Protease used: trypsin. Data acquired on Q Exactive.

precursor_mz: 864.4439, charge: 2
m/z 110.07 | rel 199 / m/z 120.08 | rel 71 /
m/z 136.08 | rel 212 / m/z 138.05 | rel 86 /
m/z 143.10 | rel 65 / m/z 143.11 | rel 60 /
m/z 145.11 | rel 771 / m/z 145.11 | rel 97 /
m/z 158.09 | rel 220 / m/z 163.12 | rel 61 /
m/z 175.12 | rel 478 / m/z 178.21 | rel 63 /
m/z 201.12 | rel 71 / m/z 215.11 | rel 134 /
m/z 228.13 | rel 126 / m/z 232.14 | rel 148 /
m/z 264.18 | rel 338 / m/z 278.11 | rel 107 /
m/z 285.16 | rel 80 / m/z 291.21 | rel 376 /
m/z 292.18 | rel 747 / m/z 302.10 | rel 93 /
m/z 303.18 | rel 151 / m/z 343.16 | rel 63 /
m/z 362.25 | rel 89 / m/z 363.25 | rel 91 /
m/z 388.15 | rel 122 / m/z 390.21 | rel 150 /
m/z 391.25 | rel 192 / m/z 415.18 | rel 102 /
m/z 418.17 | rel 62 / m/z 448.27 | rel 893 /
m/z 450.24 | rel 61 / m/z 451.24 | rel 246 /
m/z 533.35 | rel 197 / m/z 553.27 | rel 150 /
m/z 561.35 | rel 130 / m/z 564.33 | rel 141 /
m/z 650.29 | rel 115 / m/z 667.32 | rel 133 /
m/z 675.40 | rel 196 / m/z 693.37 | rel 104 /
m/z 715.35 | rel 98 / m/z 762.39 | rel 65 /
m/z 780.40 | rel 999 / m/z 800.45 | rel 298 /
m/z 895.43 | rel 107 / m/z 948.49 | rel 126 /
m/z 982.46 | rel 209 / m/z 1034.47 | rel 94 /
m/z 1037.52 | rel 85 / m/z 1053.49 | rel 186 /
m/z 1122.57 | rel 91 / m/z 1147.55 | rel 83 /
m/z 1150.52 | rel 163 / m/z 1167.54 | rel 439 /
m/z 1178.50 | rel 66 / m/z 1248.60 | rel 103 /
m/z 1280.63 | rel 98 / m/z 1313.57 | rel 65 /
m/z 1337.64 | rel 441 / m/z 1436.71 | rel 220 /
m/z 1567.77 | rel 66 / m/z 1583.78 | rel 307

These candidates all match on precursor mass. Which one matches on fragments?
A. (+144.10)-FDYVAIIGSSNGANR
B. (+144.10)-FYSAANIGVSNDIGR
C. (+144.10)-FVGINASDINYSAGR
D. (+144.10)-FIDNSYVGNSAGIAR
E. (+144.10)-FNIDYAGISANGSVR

The answer is C. b and y ion matches: 3 for A, 4 for B, 20 for C, 3 for D and 3 for E.

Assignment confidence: firm
Fragment ions:
m/z 120.08: Imm-F
m/z 136.08: Imm-Y
m/z 145.11: tag ion
m/z 158.09: y1-17
m/z 175.12: y1
m/z 215.11: y2-17
m/z 228.13: internal IN
m/z 232.14: y2
m/z 264.18: a1
m/z 278.11: internal NY
m/z 285.16: internal GIN
m/z 292.18: b1
m/z 303.18: y3
m/z 343.16: internal DIN
m/z 363.25: a2
m/z 388.15: internal NASD
m/z 390.21: y4
m/z 391.25: b2
m/z 448.27: b3
m/z 533.35: a4
m/z 553.27: y5
m/z 561.35: b4
m/z 650.29: y6-17
m/z 667.32: y6
m/z 675.40: b5
m/z 762.39: y7-18
m/z 780.40: y7
m/z 895.43: y8
m/z 948.49: b8
m/z 982.46: y9
m/z 1053.49: y10
m/z 1150.52: y11-17
m/z 1167.54: y11
m/z 1280.63: y12
m/z 1337.64: y13
m/z 1436.71: y14